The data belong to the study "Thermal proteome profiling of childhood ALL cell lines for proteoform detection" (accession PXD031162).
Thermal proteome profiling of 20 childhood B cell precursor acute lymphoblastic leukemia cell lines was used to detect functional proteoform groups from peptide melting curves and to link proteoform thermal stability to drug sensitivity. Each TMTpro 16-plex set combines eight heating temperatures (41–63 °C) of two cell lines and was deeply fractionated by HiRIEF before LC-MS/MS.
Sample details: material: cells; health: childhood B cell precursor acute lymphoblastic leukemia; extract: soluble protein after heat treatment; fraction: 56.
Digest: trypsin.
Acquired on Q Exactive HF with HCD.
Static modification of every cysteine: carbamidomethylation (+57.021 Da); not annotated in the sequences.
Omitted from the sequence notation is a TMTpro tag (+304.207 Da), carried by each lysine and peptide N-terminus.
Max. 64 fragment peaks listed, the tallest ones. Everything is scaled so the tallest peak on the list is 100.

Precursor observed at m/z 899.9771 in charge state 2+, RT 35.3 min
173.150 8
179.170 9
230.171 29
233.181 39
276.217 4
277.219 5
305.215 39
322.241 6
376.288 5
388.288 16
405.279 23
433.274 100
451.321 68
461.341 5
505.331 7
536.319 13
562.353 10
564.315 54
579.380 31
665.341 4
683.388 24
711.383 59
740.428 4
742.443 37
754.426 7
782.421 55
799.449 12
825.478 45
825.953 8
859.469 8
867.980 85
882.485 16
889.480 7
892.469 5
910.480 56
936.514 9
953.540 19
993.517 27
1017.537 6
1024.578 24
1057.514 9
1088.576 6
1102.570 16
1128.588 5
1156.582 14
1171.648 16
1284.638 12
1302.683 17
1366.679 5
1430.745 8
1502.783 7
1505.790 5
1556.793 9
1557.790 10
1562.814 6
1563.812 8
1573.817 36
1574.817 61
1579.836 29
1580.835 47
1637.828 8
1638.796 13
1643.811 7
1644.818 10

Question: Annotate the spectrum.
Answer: 451.321 y1 +K; 579.380 y2 +Q; 742.443 y3 +Y; 889.480 y4 +M[+15.9949]; 1017.537 y5 +Q; 1088.576 y6 +A; 1366.679 y8 +MF; 433.274 b1 +Q; 564.315 b2 +M; 711.383 b3 +F; 782.421 b4 +A; 910.480 b5 +Q; 1057.514 b6 +M[+15.9949]; 562.353 y2-NH3; 825.478 y4-CH4SO; 953.540 y5-CH4SO; 1024.578 y6-CH4SO; 1171.648 y7-CH4SO; 1302.683 y8-CH4SO; 892.469 b5-H2O; 993.517 b6-CH4SO; 1156.582 b7-CH4SO; 1284.638 b8-CH4SO; 405.279 a1; 536.319 a2; 683.388 a3; 754.426 a4; 882.485 a5; 867.980 parent-CH4SO++; 305.215 cleaved tag

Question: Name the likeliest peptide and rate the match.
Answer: QMFAQM[+15.9949]YQK [99%]

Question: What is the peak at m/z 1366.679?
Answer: m/z 1366.679 is identified as y8, representing the last 8 residues (MFAQMYQK), charge 1+.

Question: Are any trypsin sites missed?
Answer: No.

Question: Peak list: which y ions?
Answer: y1, y2, y3, y4, y5, y6 and y8.

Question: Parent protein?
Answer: Annexin A7 (ANXA7, P20073), residues 456 to 464.